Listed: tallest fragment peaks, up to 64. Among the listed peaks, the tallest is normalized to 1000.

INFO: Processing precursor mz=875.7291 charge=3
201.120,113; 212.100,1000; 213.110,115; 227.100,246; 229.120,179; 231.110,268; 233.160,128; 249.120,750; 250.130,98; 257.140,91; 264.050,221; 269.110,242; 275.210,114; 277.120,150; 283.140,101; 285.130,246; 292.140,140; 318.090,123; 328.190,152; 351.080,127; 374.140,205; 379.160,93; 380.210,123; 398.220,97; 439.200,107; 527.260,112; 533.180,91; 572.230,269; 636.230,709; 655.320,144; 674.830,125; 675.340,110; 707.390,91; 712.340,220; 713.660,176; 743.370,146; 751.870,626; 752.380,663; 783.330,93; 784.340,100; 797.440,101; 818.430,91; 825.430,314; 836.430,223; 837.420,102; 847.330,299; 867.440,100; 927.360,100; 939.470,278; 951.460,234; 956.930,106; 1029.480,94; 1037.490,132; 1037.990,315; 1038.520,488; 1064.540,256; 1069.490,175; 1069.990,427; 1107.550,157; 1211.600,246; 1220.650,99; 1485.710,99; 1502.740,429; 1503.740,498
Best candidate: EFPNPEM(ox)FDPGHFLDENGNFKK
Posterior probability: 90%
Lower-ranked matches: nothing close
Elemental formula: C119H165N29O37S
Error: +0.5 ppm
Backbone bonds with an ion: 10 of 21
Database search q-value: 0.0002
Ions assigned:
ion	m/z
a2	249.12
y2	275.21
b2	277.12
int(PGH)	292.14
int(PEM(ox))	374.14
int(HFL)	398.22
y11++	674.83
y6	707.39
y13-NH3++	743.37
y13++	751.87
y7-H2O	818.43
y7	836.43
y8	951.46
y18-CH4SO++	1037.49
y18-CH4SO++ isotope	1037.99
y9	1064.54
y18++	1069.49
y18++ isotope	1069.99
y10	1211.60
y13-NH3	1485.71
y13	1502.74
y13 isotope	1503.74

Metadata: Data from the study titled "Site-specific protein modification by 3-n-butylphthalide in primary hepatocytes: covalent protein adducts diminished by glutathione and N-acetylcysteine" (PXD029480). Species: Rattus norvegicus. Enzyme: trypsin. Acquisition instrument: Q Exactive HF-X.